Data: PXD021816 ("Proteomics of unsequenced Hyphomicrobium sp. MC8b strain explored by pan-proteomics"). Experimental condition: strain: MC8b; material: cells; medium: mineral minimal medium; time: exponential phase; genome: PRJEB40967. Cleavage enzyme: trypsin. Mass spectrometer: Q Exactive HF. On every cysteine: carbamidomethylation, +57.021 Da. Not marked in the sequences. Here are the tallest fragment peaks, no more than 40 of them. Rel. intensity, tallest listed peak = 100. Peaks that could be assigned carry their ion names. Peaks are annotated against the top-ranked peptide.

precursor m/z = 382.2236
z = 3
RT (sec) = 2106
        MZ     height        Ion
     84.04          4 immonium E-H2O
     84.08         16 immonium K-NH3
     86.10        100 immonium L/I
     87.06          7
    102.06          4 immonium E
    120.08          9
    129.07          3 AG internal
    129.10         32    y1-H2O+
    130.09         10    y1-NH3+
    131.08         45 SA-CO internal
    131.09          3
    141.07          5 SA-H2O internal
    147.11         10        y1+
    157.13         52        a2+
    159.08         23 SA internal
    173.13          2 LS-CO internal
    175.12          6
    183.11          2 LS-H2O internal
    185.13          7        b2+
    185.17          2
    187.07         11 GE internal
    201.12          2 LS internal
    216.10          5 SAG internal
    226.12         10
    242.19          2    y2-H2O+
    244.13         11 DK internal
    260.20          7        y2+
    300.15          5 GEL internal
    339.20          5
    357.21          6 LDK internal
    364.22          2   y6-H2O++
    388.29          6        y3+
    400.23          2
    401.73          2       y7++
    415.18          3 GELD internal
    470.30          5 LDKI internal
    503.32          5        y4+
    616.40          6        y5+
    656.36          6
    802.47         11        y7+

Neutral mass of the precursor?
With 1.00728 as the proton mass, (m/z − 1.00728) × 3 = 1143.649 Da.

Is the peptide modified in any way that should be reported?
No.

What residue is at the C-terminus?
Residue: lysine (K).

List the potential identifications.
#1 ALSAGELDKIK	0.99

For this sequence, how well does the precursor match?
With a calculated m/z of 382.2239, the error comes to -0.8 ppm.

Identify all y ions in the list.
y1, y2, y3, y4, y5 and y7.

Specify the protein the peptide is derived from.
NADH dehydrogenase subunit E (SAMN04488557_2063, A0A1I7NGG6, Hyphomicrobium facile), residues 269 to 279 (other genes whose proteins hold it: 1).